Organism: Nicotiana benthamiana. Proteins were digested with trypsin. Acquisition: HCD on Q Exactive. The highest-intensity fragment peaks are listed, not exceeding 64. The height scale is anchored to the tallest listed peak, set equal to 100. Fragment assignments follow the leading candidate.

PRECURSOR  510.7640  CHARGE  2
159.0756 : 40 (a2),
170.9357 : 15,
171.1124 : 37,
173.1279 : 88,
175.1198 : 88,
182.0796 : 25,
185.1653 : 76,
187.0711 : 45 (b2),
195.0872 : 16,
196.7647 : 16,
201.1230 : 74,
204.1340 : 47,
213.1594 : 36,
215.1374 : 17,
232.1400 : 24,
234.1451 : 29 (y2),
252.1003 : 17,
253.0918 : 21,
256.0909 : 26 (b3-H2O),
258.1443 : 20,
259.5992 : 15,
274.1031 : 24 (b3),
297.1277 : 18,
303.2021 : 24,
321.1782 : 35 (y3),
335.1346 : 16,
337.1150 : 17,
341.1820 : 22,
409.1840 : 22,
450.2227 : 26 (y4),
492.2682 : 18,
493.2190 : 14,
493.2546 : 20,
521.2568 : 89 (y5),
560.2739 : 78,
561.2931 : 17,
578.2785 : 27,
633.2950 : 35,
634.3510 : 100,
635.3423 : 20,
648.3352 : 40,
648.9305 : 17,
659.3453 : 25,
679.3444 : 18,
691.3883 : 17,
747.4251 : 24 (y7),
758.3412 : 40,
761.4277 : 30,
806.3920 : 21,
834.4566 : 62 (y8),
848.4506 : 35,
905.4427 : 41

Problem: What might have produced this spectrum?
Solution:
- GESLLAESSK	almost certain

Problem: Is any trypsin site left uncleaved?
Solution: None.

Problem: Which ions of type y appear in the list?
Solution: y2, y3, y4, y5, y7 and y8.

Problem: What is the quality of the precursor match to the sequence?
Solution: Since the calculated m/z is 510.7640, the error works out to -0.1 ppm.

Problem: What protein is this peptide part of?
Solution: Uncharacterized abhydrolase domain-containing protein DDB_G0269086-like (LOC104248825, A0A1U7YW82, Nicotiana sylvestris), residues 507 to 516 (not unique: other genes encoding it, 1).